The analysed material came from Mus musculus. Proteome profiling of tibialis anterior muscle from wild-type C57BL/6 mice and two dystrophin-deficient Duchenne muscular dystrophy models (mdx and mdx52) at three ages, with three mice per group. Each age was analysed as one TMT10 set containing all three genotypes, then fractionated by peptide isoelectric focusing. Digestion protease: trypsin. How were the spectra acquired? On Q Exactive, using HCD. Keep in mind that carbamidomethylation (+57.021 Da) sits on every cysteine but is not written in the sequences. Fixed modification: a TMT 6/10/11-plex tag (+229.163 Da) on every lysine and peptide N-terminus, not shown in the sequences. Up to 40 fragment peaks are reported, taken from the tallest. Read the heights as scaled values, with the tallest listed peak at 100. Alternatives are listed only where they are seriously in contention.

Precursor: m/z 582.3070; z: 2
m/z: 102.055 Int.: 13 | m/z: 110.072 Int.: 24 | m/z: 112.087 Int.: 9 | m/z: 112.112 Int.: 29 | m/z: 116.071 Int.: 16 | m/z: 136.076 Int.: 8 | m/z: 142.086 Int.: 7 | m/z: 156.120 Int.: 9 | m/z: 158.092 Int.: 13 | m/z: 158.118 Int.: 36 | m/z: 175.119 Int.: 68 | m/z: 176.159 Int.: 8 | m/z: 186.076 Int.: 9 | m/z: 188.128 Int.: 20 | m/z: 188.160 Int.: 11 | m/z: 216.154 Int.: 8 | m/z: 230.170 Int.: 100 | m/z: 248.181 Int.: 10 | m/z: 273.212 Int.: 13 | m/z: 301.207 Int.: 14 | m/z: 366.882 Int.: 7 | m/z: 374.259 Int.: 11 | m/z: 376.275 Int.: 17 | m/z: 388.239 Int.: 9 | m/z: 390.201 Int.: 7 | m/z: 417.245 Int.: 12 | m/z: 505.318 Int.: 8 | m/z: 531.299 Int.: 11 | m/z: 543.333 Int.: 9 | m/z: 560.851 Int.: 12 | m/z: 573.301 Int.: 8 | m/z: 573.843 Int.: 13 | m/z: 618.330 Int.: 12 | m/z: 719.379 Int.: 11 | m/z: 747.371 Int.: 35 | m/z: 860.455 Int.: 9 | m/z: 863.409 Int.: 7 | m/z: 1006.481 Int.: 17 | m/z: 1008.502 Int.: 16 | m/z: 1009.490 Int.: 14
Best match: ASE[+14.0157]SELER
Chance of being right: 90%
Mods: methylation on E3
Chemical formula: C45[13C]4H83N12[15N]O19
Error: -3.3 ppm
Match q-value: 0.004
From protein: Plectin (Plec, Q9QXS1)
Fragment assignments: 102.055 (immonium E); 112.087 (immonium R-NH3); 158.092 (y1-NH3); 175.119 (y1); 230.170 (whole tag); 273.212 (a1); 301.207 (b1); 388.239 (b2); 417.245 (y3); 531.299 (b3); 573.301 (parent-H2O++); 618.330 (b4); 719.379 (a5); 747.371 (b5); 860.455 (b6); 863.409 (y7)